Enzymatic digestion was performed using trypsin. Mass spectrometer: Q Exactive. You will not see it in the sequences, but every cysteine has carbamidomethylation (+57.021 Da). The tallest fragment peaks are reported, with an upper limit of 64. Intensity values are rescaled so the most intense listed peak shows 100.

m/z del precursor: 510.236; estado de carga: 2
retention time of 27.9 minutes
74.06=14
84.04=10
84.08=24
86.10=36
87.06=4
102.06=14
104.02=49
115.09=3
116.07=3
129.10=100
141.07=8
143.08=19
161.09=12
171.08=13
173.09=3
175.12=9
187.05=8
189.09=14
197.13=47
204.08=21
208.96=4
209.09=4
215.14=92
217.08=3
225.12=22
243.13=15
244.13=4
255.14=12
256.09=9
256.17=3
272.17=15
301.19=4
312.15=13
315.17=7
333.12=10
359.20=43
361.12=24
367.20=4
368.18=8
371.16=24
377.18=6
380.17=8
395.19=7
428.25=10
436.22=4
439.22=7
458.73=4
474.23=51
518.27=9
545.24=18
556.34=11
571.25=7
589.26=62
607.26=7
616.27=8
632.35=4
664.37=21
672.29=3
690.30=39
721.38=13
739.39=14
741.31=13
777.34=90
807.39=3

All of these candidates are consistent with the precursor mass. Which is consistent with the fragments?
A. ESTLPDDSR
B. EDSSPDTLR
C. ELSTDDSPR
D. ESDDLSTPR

The answer is C. Looking at matched b and y ions, we get 4 for A, 1 for B, 8 for C and 3 for D.

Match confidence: firm, 99%
Annotated peaks:
y1	175.12
y2	272.17
y3	359.20
y4	474.23
y5	589.26
y6	690.30
y7	777.34
b2	243.13
y2-NH3	255.14
y5-H2O	571.25
y6-H2O	672.29
y7-H2O++	380.17
b2-H2O	225.12
b3-H2O	312.15
a1	102.06
a2	215.14
int. ST-CO	161.09
int. ST-H2O	171.08
int. ST	189.09
int. TD	217.08
immonium T	74.06
immonium E-H2O	84.04
immonium L/I	86.10